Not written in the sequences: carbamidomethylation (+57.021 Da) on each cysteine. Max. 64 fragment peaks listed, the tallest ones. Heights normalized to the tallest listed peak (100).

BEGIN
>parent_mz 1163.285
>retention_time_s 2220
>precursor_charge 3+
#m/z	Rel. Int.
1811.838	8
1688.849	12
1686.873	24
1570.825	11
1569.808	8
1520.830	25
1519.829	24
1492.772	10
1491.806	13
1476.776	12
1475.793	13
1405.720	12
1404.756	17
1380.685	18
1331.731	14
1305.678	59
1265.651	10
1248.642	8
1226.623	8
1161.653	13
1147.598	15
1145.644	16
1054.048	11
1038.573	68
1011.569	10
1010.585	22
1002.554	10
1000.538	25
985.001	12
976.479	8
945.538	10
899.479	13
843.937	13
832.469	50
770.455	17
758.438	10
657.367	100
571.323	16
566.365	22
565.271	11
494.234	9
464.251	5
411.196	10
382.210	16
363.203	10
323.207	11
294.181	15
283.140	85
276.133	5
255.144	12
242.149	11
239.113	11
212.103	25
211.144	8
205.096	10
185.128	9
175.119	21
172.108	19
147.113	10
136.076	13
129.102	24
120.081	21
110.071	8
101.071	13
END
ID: AGPSYPRPVIPPVSTPGQPNAVGTFTEIPASNIR
ID confidence: 0.90
Protein match: Pyruvate dehydrogenase protein X component, mitochondrial (PDHX, O00330); Species: Homo sapiens; Precursor neutral mass: 3486.833 Da
Matched peaks: 101.071: a2, 120.081: F immonium, 136.076: Y immonium, 175.119: y1, 211.144: internal IP, 212.103: internal PN, 283.140: internal PGQ, 294.181: internal PPV, 382.210: internal PNAV, 411.196: internal QPNA, 494.234: internal PGQPN, 565.271: internal PGQPNA, 657.367: y6, 770.455: y7, 843.937: y16²⁺, 899.479: y8, 976.479: y19-NH3²⁺, 985.001: y19²⁺, 1000.538: y9, 1038.573: b10, 1147.598: y10, 1248.642: y11, 1305.678: y12, 1331.731: b13, 1404.756: y13, 1475.793: y14, 1519.829: b15, 1520.830: b15 iso1, 1686.873: y16

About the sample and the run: The biological source of the sample is Homo sapiens. Sample details: run type: fraction series; material: post-mortem brain tissue; clinical group: dementia; fraction: ERLIC fraction 04. Ion dissociation was performed by HCD.